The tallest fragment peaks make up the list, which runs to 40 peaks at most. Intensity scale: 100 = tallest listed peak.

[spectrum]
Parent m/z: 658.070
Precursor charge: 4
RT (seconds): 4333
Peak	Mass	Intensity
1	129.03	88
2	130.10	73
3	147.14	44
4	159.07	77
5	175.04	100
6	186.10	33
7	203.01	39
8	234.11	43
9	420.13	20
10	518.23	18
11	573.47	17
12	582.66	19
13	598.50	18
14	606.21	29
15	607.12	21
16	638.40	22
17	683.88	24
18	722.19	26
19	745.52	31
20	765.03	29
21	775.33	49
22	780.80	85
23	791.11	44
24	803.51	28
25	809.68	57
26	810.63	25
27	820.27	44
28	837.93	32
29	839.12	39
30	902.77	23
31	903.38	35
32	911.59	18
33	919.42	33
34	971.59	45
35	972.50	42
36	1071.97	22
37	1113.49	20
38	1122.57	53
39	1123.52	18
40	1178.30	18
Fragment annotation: 175.04 (a2) | 129.03 (y1-18) | 780.80 (y19^3) | 159.07 (immonium W) | 809.68 (y20^3) | 971.59 (y15^2) | 820.27 (y6) | 791.11 (b14^2) | 147.14 (y1) | 234.11 (y2) | 203.01 (b2) | 903.38 (y14^2) | 919.42 (y7) | 606.21 (y4) | 1071.97 (y17^2) | 1113.49 (y18-17^2 or y18-18^2) | 420.13 (y3) | 598.50 (b11^2)
Best match: MASPTTVHLQEKEEEVVDWWSK
Certainty: confident, 99%
Could also be: none
PTMs: none
Share of listed intensity explained: 56%
Cleavages seen: 13 of 21
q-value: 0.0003
Neutral mass: 2628.251 Da

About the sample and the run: Sample origin: Xenopus laevis. Digested with trypsin. Acquired on Orbitrap Fusion with HCD. The fragment scans are low resolution (about ±0.5 m/z).